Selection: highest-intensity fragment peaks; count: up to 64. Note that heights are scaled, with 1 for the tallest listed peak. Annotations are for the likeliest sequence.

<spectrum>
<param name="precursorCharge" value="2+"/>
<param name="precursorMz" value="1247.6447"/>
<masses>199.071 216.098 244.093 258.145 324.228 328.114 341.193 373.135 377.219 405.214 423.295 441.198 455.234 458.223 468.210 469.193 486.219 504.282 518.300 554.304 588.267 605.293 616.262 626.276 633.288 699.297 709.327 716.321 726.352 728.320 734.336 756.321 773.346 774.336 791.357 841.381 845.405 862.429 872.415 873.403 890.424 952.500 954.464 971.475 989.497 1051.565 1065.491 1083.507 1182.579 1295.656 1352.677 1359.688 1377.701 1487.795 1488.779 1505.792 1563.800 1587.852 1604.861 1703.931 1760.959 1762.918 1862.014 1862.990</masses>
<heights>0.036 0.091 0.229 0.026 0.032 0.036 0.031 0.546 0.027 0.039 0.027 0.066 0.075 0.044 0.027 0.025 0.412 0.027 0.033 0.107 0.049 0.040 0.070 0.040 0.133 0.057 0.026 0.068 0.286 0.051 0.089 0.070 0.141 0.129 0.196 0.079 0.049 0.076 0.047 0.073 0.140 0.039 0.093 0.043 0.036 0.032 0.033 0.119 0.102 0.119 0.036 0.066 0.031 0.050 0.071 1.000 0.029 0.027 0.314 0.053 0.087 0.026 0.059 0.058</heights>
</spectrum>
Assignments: 341.193 (y3), 455.234 (y4), 554.304 (y5), 726.352 (y7), 841.381 (y8), 954.464 (y9), 1083.507 (y10), 1182.579 (y11), 1295.656 (y12), 1505.792 (y14), 1604.861 (y15), 1703.931 (y16), 1760.959 (y17), 1862.014 (y18), 244.093 (b2), 373.135 (b3), 486.219 (b4), 633.288 (b5), 734.336 (b6), 791.357 (b7), 890.424 (b8), 989.497 (b9), 709.327 (y7-17), 1065.491 (y10-18), 1487.795 (y14-18), 1488.779 (y14-17), 468.210 (b4-18), 716.321 (b6-18), 773.346 (b7-18), 872.415 (b8-18), 971.475 (b9-18), 216.098 (a2), 458.223 (a4), 605.293 (a5), 862.429 (a8), 258.145 (TGV internal), 324.228 (PIL internal), 405.214 (FTGV internal), 423.295 (VPIL internal)
Hits: {"[Carbamidomethyl]-GEELFTGVVPILVELDGDVNGHK": "70%"}

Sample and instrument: The origin of the sample is Verticillium dahliae JR2. Recorded for this sample: strain: JR2; material: mycelium; medium: potato dextrose medium; time: 5 days growth; extract: GFP-Trap pull-down eluate. Digest: trypsin. The mass spectrometer used for acquisition was Q Exactive HF. These are deconvoluted peaks, so an ion of higher charge, the precursor included, can appear at its 1+ m/z.